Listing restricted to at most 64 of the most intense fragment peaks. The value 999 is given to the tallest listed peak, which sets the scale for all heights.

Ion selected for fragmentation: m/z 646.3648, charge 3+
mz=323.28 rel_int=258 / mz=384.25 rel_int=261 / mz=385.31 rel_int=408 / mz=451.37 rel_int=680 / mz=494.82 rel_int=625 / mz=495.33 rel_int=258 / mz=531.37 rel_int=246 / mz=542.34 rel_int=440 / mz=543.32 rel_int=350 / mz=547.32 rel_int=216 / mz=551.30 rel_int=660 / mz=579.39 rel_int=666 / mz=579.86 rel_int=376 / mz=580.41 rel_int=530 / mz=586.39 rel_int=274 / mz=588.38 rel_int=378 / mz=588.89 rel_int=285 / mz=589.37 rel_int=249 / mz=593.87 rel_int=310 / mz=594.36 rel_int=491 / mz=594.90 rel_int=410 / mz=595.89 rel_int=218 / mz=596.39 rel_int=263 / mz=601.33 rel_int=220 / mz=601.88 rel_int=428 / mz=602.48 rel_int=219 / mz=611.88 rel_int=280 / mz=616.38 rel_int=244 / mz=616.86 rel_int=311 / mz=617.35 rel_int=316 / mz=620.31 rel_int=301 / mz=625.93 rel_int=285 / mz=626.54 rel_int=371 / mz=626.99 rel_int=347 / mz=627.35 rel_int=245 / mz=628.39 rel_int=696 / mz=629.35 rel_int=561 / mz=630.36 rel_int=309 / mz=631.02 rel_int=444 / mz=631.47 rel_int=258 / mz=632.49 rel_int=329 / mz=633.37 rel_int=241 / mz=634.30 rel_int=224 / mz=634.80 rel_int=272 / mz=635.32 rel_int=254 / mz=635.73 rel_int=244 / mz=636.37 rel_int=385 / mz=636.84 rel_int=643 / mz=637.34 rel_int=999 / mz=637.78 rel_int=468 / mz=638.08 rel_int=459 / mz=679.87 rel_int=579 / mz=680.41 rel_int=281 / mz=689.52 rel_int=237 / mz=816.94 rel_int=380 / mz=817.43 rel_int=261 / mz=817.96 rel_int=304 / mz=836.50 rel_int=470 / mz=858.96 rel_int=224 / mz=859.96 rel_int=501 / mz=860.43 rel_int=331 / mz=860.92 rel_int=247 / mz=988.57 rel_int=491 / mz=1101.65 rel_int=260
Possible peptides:
1. (itraq8)-PSQSANVLGEAQK(itraq8), probability 85%
Monoisotopic mass: 1936.0839 Da
Precursor mass error: -5.8 ppm
Share of listed intensity explained: 22%
Protein match: Immunoglobulin G-binding protein A (spa, P38507)
Position in protein: 72-84
Taxon: Staphylococcus aureus
Neutral mass: 1936.073 Da
Stretches of unproven order: P1-V7, E10-A11
Annotated peaks: 451.37: y1 +K(itraq8) | 579.39: y2 +Q | 836.50: y5 +GEA | 988.57: b7 | 494.82: b7^2 | 1101.65: b8 +L | 551.30: b8^2 | 579.86: b9^2 +G | 679.87: b11^2 +EA | 617.35: b3 or y9^2

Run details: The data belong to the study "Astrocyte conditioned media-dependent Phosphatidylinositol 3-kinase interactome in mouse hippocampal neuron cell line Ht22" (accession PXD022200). The sample comes from Mus musculus. Recorded for this sample: strain: Ht22; material: cells; extract: PI3K p85 immunoprecipitate; mixed channels: astrocyte conditioned media x3, cell-free media x3, blocking-peptide negative control. Digested with trypsin. Instrument used: Orbitrap Fusion. Fragmentation used: CID. Low-resolution MS/MS; allow 0.5 m/z on fragment masses.